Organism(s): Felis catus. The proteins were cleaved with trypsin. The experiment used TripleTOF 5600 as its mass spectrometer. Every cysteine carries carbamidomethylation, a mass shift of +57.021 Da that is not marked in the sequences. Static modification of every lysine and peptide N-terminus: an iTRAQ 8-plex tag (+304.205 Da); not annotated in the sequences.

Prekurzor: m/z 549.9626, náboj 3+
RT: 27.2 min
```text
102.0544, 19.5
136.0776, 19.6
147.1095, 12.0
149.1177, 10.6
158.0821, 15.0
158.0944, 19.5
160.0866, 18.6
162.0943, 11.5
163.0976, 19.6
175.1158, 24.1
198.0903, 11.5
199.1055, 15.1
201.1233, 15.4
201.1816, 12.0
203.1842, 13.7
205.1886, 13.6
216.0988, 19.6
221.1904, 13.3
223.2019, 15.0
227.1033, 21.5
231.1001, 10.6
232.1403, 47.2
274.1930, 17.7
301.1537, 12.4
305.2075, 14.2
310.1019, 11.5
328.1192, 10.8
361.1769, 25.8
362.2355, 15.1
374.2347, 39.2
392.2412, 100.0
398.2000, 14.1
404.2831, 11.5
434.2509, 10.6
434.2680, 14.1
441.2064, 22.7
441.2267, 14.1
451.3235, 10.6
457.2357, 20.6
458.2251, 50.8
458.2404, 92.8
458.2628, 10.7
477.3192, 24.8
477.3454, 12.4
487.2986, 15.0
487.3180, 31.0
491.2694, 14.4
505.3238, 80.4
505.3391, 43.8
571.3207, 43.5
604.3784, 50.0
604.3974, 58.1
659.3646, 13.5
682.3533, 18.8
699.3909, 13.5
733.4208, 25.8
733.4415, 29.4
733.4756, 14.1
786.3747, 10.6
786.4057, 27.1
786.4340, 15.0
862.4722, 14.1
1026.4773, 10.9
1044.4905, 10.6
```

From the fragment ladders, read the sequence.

Neutral precursor mass: 1646.866 Da, from m/z 549.9626 at charge 3+.

y-ion series, C-terminus onward, starting at 19.018 (water plus a proton):
y1 175.1158: +156.0980 = R
y2 232.1403: +57.0245 = G
y3 361.1769: +129.0366 = E
y4 458.2404: +97.0635 = P
y5 571.3207: +113.0803 = L/I
y6 699.3909: +128.0702 = Q
y7 786.4057: +87.0148 = S
y9 1044.4905: +258.0848 = maybe E + E
Spacing between the final y ion and MH+: 603.38 = possibly L/I + W, after taking off the terminal +304.21 (order not shown)

Reading the b ions from the N-terminus, with a proton (1.007) as the start:
b1 392.2412: +391.2339 = S with the terminal +304.21
b2 505.3238: +113.0826 = L/I
b3 604.3974: +99.0736 = V
b4 733.4415: +129.0441 = E
b5 862.4722: +129.0307 = E

Spectrum assigned to SLVEESQLPEGR (calc. 1646.878 Da). Caveat: nothing in these steps tells L from I.

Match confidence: firm
Fragment ions: 175.1158 -> y_1 | 232.1403 -> y_2 | 361.1769 -> y_3 | 458.2404 -> y_4 | 571.3207 -> y_5 | 699.3909 -> y_6 | 786.4057 -> y_7 | 458.2251 -> y_8²⁺ | 1044.4905 -> y_9 | 392.2412 -> b_1 | 505.3238 -> b_2 | 604.3974 -> b_3 | 733.4415 -> b_4 | 862.4722 -> b_5 | 158.0944 -> y_1-NH3 | 441.2064 -> y_4-NH3 | 682.3533 -> y_6-NH3 | 1026.4773 -> y_9-H2O | 487.3180 -> b_2-H2O | 199.1055 -> internal PE-CO | 216.0988 -> internal SQ | 227.1033 -> internal PE | 102.0544 -> imm E